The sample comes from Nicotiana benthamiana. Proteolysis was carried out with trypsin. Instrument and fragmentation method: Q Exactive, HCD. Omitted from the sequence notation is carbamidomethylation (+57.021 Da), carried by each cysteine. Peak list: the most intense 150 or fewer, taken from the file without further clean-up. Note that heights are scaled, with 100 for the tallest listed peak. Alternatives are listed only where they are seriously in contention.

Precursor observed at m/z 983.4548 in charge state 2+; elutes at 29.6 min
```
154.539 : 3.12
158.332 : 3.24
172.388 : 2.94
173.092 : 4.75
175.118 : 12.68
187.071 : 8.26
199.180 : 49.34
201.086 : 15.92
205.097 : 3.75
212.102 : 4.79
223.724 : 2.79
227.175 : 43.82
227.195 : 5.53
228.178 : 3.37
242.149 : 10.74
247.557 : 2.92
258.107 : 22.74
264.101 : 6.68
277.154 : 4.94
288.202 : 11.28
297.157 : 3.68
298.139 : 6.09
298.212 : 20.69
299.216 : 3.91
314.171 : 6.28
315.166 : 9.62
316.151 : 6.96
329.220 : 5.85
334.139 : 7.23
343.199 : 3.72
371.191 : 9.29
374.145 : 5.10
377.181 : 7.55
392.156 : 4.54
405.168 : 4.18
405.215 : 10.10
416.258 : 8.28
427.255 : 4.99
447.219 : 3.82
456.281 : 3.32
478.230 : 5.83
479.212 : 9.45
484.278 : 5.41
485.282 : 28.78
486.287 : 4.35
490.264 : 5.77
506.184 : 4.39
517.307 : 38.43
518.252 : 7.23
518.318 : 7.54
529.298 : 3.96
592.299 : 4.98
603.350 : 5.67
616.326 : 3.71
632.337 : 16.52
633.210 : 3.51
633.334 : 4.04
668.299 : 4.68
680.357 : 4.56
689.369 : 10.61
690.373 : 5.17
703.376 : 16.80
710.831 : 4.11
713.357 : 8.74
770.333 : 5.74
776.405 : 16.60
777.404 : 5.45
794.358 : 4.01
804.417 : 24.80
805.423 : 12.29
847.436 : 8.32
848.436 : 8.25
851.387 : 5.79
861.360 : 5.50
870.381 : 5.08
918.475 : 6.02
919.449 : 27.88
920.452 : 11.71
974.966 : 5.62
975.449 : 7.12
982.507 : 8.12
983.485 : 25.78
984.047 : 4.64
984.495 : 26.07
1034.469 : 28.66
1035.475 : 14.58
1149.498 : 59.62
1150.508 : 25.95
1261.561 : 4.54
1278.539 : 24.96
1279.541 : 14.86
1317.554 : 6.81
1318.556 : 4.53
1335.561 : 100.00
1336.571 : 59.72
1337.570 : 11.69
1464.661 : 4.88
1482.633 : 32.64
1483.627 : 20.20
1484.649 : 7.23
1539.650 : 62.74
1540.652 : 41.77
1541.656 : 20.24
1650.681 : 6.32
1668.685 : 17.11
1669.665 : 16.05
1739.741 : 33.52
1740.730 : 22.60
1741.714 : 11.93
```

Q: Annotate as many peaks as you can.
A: 175.118 y1 | 288.202 y2 | 416.258 y3 | 517.307 y4 | 632.337 y5 | 703.376 y6 | 804.417 y7 | 919.449 y8 | 1034.469 y9 | 1149.498 y10 | 1278.539 y11 | 1335.561 y12 | 1482.633 y13 | 1539.650 y14 | 770.333 y14++ | 1668.685 y15 | 1739.741 y16 | 870.381 y16++ | 227.175 b2 | 298.212 b3 | 427.255 b4 | 484.278 b5 | 1317.554 y12-H2O | 1650.681 y15-H2O | 861.360 y16-H2O++ | 199.180 a2 | 456.281 a5 | 173.092 int TA | 187.071 int EG | 201.086 int AE | 205.097 int GF | 242.149 int QL | 258.107 int AEG | 314.171 int IAE | 334.139 int EGF | 343.199 int TQL | 371.191 int IAEG | 228.178 b2 isotope | 299.216 b3 isotope | 805.423 y7 isotope | 920.452 y8 isotope | 1035.475 y9 isotope | 1150.508 y10 isotope | 1279.541 y11 isotope | 1318.556 y12-H2O isotope | 1336.571 y12 isotope | 1337.570 y12 2nd isotope | 1483.627 y13 isotope | 1540.652 y14 isotope | 1541.656 y14 2nd isotope | 1740.730 y16 isotope

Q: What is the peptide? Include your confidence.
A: LIAEGFGEDDDTADTQLR (secure)